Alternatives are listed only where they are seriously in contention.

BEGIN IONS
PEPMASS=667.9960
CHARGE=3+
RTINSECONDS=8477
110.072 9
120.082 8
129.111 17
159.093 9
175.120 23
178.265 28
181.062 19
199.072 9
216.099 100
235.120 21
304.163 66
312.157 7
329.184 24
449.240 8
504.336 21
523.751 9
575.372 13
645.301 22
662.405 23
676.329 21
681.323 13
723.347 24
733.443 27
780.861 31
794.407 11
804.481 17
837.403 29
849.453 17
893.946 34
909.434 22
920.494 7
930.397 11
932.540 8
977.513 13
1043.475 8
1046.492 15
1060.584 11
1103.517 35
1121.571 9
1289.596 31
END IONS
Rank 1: SQLLDGVWGHDIYVDER [99%]
PTMs: none
Elemental formula: C89H132N24O29
Mass error: +3.5 ppm
Matched intensity: 63%
Protein: Phosphate regulon transcriptional regulatory protein PhoB (phoB, Q2KCV3)
Position in protein: 177-193
Organism: Rhizobium etli
Order not fixed by the main ion series: S1-Q2, G6-V7, Y13-D15
Interpreted peaks: 110.072: Imm-H | 159.093: Imm-W | 175.120: y1 | 199.072: b2-NH3 | 216.099: b2 | 304.163: y2 | 312.157: b3-NH3 | 329.184: b3 | 523.751: y8++ | 645.301: y10++ | 681.323: y5 | 723.347: y12++ | 780.861: y13++ | 794.407: y6 | 837.403: y14++ | 893.946: y15++ | 909.434: y7 | 1046.492: y8 | 1103.517: y9 | 1289.596: y10

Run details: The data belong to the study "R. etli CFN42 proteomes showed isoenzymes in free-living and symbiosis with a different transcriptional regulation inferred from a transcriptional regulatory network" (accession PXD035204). Species sampled: Rhizobium etli CFN 42. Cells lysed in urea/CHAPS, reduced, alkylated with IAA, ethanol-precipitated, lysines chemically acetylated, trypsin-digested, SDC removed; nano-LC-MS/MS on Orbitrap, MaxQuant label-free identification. Sample conditions: strain: CFN42; material: bacteroids from root nodules; setting: symbiosis with Phaseolus vulgaris; time: 18 days post-inoculation. Cleavage enzyme: trypsin. Acquisition details: instrument LTQ, fragmentation HCD.